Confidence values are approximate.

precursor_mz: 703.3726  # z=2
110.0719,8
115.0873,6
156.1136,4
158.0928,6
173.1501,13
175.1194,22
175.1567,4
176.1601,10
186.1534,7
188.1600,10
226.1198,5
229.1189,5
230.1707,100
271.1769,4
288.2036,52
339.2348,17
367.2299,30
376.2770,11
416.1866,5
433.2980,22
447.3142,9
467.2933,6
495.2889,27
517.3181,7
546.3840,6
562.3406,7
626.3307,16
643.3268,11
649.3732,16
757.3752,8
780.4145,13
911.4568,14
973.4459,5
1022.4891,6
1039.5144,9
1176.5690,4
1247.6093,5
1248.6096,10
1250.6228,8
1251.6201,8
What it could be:
  [+229.1629]-HQMMSEGK[+229.1629]	99%
Modifications: a TMT 6/10/11-plex tag on the N-terminus and a TMT 6/10/11-plex tag on K8; Chemical formula: C53[13C]8H102N14[15N]2O17S2; Monoisotopic mass: 1404.7259 Da; Precursor error: +3.3 ppm; Intensity explained: 59%; Backbone bonds with an ion: 7 of 7; Protein match: Titin (Ttn, A2ASS6); Position in protein: 14746-14753; Species: Mus musculus; Order taken from the database: none
Fragment assignments: 110.0719 -> imm. H, 230.1707 -> intact tag, 339.2348 -> a1, 367.2299 -> b1, 376.2770 -> y1, 433.2980 -> y2, 467.2933 -> a2, 495.2889 -> b2, 562.3406 -> y3, 626.3307 -> b3, 649.3732 -> y4, 757.3752 -> b4, 780.4145 -> y5, 911.4568 -> y6, 973.4459 -> b6, 1022.4891 -> y7-NH3, 1039.5144 -> y7

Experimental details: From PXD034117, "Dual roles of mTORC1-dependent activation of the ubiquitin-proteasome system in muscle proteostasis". Origin (species): Mus musculus. Gastrocnemius or tibialis anterior lysed in SDC, trypsin digested, TMT 10-plex labeled, high-pH fractionated into 12 fractions; nanoLC (EASY-nLC 1000, C18, 90 min gradient) on Q Exactive HF, HCD. Recorded for this sample: material: skeletal muscle. Proteins were cut into peptides with trypsin. The peptides were measured on Q Exactive HF.